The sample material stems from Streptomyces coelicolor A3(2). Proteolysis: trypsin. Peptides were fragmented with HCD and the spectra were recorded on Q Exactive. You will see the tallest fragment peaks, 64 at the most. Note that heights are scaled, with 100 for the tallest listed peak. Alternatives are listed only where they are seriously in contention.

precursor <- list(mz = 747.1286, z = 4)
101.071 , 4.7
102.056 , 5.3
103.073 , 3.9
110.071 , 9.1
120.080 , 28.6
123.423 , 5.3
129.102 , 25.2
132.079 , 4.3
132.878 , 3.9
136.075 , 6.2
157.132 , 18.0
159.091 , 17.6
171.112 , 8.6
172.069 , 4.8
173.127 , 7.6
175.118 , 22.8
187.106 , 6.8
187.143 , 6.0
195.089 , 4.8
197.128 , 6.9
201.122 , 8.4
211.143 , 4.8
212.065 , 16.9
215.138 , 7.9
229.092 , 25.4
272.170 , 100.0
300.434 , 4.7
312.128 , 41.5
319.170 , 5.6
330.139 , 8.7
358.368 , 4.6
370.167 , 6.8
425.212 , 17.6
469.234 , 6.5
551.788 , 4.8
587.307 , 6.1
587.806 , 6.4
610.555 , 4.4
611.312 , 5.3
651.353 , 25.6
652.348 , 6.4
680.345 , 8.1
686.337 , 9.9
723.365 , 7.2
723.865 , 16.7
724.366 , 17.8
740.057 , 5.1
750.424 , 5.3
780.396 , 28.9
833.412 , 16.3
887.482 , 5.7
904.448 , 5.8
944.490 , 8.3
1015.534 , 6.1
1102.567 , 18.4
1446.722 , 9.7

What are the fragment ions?
110.071 imm(H) | 120.080 imm(F) | 159.091 imm(W) | 172.069 int. GN | 173.127 int. SI-CO | 175.118 y1 | 187.106 int. VS | 187.143 int. TI-CO | 195.089 int. GH | 197.128 int. TI-H2O | 201.122 int. SI | 212.065 b2-NH3 | 215.138 int. TI | 229.092 b2 | 312.128 b3-H2O | 319.170 y3 | 330.139 b3 | 370.167 int. PTGN | 425.212 b4-H2O | 551.788 y11²⁺ | 587.307 y12²⁺ | 587.806 y12²⁺ M+1 | 611.312 b6-H2O | 651.353 y6 | 680.345 y13²⁺ | 723.865 y14²⁺ | 724.366 y14²⁺ M+1 | 750.424 y7 | 780.396 y15²⁺ | 887.482 y8 | 944.490 y9 | 1015.534 y10 | 1102.567 y11 | 1446.722 y14

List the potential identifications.
NNTIVSITDPTGNVISWASAGHVGFKGSR - high, 99%

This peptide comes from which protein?
Small ribosomal subunit protein uS11 (rpsK, P72403), residues 33 to 61.

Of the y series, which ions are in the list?
y1, y3, y6, y7, y8, y9, y10, y11, y12, y13, y14 and y15.

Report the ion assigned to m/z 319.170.
m/z: 319.170 | Ion: y3 | Description: the last 3 residues (GSR), charge 1+